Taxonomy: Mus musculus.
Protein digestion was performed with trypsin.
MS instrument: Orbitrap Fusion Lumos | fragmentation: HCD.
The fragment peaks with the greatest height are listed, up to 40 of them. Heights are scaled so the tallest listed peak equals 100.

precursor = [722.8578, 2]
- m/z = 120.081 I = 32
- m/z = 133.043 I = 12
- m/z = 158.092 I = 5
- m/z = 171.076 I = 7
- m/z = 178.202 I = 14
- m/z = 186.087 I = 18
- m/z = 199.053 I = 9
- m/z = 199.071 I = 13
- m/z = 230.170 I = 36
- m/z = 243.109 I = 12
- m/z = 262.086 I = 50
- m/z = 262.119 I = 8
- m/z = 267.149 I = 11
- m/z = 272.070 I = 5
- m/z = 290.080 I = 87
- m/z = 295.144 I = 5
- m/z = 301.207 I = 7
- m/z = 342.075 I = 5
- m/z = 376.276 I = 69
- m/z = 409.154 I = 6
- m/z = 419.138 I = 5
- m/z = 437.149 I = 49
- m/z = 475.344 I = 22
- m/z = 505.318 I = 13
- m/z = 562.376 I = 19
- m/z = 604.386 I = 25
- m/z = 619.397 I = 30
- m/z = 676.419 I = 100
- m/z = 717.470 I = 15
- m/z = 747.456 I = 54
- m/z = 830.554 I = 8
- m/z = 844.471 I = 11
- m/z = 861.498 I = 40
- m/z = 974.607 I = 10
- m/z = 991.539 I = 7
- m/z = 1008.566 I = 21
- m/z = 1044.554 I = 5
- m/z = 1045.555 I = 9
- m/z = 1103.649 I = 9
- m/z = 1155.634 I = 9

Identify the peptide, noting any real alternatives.
C[+57.0215]EFFNAGGSVK[+229.1629] (0.99)

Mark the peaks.
- 676.419: y5
- 290.080: b2
- 376.276: y1
- 747.456: y6
- 262.086: a2
- 437.149: b3
- 861.498: y7
- 230.170: intact tag
- 120.081: immonium F
- 619.397: y4
- 475.344: y2
- 1008.566: y8
- 562.376: y3
- 186.087: internal NA
- 243.109: internal NAG
- 133.043: a1
- 844.471: y7-NH3
- 267.149: internal FF-CO
- 1155.634: y9
- 262.119: internal FN
- 991.539: y8-NH3
- 409.154: a3
- 158.092: internal NA-CO
- 272.070: b2-H2O
- 295.144: internal FF
- 419.138: b3-H2O

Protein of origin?
Cystathionine beta-synthase (Cbs, Q91WT9), residues 106 to 116.